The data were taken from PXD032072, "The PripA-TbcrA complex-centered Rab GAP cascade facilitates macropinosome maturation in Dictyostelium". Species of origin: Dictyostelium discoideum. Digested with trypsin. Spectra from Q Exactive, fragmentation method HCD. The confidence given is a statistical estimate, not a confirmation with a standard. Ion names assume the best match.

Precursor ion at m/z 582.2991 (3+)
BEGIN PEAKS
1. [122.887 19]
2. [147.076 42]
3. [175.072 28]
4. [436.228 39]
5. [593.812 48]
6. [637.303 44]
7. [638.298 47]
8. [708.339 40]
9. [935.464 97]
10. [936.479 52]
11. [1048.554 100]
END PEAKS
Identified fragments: 637.303 is y(5); 708.339 is y(6); 935.464 is y(8); 1048.554 is y(9); 175.072 is b(2); 147.076 is a(2); 436.228 is internal-NIAH
Proposed peptide: SSSNIAHLNLANNSFR [90%]
PTMs: none | Precursor mass error: +5.9 ppm | Intensity explained: 70% | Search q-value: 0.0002 | Protein: Leucine-rich repeat-containing protein (DDB_G0293920, Q54B43) | Measured neutral mass: 1743.875 Da | Order not shown by the fragments: S3-H7, N9-L10, N12-R16